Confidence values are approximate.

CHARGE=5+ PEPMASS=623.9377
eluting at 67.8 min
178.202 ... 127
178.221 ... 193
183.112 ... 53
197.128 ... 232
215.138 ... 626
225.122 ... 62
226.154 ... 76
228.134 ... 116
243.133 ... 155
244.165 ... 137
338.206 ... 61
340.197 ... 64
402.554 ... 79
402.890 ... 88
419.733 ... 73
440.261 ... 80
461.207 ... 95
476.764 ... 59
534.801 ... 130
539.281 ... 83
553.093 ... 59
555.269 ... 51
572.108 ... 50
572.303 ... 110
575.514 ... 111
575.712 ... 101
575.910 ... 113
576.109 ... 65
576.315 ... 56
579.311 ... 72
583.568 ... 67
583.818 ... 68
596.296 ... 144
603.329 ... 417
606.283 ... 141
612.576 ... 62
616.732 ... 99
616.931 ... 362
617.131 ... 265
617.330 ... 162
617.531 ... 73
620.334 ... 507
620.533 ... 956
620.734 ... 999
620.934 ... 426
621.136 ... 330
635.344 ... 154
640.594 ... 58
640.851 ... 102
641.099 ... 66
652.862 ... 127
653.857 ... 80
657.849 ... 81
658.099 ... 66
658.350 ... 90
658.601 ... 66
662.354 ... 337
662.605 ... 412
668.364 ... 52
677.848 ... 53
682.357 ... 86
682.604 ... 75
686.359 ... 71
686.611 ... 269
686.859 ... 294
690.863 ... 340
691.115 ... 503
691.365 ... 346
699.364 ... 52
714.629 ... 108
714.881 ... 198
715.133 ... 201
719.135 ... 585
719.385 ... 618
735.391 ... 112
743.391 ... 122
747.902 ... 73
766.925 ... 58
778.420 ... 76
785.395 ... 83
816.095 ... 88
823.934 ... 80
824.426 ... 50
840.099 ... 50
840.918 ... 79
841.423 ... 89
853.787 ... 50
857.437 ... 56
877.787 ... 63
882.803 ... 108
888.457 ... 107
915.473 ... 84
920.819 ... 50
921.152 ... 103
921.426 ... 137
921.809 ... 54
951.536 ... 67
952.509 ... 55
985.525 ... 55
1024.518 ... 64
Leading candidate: EILNSLDKEAVKEDNLVHWERPQKPK (confidence 0.99)
Modifications: none
Formula: C138H223N39O43
Protein match: PZP alpha-2-macroglobulin like (LOC100430319, A0A1D5QF45)
Residues: 1172-1197
Protein's organism: Macaca mulatta
Order not shown by the fragments: E1-I2, K8-A10, D14-L16, W19-Q23, P25-K26
Ion assignments: a2 215.138, b2-H2O 225.122, y2-H2O 226.154, b2 243.133, y2 244.165, b3-H2O 338.206, y9+++ 402.554, y9+++ isotope 402.890, y8++ 534.801, b5-H2O 539.281, y9++ 603.329, prec-H2O^5 620.334, prec-NH3^5 620.533, prec-NH3^5 isotope 620.734, prec-NH3^5 2nd isotope 620.934, prec-NH3^5 3rd isotope 621.136, y15+++ 635.344, y10++ 652.862, b12-NH3++ 662.354, y16+++ 668.364, b13++ 735.391, b7 785.395, y20+++ 816.095, y13++ 823.934, b15-H2O++ 840.918, b15-NH3++ 841.423, y21+++ 853.787, y22+++ 882.803, y14++ 888.457, b23+++ 915.473, y23+++ 920.819, y23+++ isotope 921.152, y15++ 952.509, b18++ 1024.518

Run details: Biological source: Macaca mulatta. Proteins were digested with trypsin. Fragmentation was carried out by HCD, with Orbitrap Fusion Lumos as the instrument.